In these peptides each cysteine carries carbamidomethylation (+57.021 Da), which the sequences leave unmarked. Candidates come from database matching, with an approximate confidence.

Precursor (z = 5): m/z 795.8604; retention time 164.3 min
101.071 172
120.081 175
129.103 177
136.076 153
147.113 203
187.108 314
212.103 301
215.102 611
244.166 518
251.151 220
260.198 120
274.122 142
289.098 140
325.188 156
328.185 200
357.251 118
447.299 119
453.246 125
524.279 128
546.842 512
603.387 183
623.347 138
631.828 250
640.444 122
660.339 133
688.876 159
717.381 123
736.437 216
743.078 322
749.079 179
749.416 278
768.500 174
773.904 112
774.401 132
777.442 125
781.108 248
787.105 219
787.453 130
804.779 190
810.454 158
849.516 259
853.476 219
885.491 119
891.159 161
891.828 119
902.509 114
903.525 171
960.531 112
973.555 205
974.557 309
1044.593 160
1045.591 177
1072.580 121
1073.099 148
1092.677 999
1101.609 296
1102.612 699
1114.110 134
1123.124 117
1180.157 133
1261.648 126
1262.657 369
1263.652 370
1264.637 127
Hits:
1) HLQLAIRNDEELNKLLSGVTIAQGGVLPNIQAVLLPK	strong
Formula: C178H304N50O52; Calculated mass: 3974.2681 Da; Precursor mass error: -0.6 ppm; Explained intensity: 38%; From protein: Histone H2A (DPMN_003382, A0A9D4NJW2); Residues: 82-118; Neutral mass: 3974.266 Da; Residues whose order the peaks leave open: H1-L2, Q3-E11, L12-N13, K14-T20, I21-A22, Q23-G25, P28-I30, A32-L34
Assignments:
  101.071 immonium Q
  129.103 y1-H2O
  147.113 y1
  244.166 y2
  251.151 b2
  325.188 int. LPN
  357.251 y3
  453.246 int. PNIQ
  546.842 y10++
  603.387 y11++
  623.347 int. PNIQAV
  640.444 y6
  660.339 b11++
  749.079 b20+++
  749.416 b20+++ 13C
  768.500 y7
  773.904 b13++
  774.401 b13++ 13C
  810.454 b22+++
  885.491 b15-H2O++
  891.159 b25+++
  1092.677 y10
  1114.110 b20-H2O++
  1123.124 b20++
Further peaks fit a co-eluting peptide: DVLCGAADEVLSVLK [z=2] - b2 215.102, y2 260.198, b3 328.185, y9 973.555, y10 1044.593, y11 1101.609, y12 1261.648

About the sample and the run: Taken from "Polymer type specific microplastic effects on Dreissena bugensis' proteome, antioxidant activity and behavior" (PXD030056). The sample originates from Dreissena rostriformis bugensis. Recorded for this sample: material: digestive gland. Digestion: trypsin. Instrument used: Q Exactive HF-X.